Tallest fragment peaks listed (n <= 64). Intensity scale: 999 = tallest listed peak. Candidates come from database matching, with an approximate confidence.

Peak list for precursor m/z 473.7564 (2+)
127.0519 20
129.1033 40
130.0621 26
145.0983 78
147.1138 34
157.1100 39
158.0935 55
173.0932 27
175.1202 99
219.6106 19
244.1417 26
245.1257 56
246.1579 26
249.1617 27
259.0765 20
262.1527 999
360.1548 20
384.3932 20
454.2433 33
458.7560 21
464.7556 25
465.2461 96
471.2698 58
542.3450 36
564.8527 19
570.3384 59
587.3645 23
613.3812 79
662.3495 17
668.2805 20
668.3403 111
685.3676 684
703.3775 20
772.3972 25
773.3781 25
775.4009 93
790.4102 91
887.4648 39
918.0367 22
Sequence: RSNLVDSR
Estimated confidence: very strong, 99%
Molecular formula: C37H67N15O14 | Share of listed intensity explained: 79% | Backbone bonds with an ion: 6 of 7 | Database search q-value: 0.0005 | Observed mass: 945.498 Da | Residues the ladder does not order: N3-L4
Fragment assignments:
  157.1100 y1-H2O
  158.0935 y1-NH3
  175.1202 y1
  244.1417 b2
  245.1257 y2-NH3
  262.1527 y2
  360.1548 y3-NH3
  454.2433 b4-NH3
  464.7556 prec-H2O^2
  465.2461 prec-NH3^2
  471.2698 b4
  542.3450 a5
  570.3384 b5
  668.3403 b6-NH3
  685.3676 b6
  703.3775 y6
  772.3972 b7
  773.3781 y7-NH3
  790.4102 y7

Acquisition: Sample organism: Trichoplusia ni. Sample conditions: strain: High Five cells; material: purified recombinant human UBR4/KCMF1/CALM1 complex with copurified insect proteins; extract: HisTrap affinity and size-exclusion purification. The proteins had been digested by trypsin. Acquisition details: instrument Orbitrap Exploris 480, fragmentation HCD.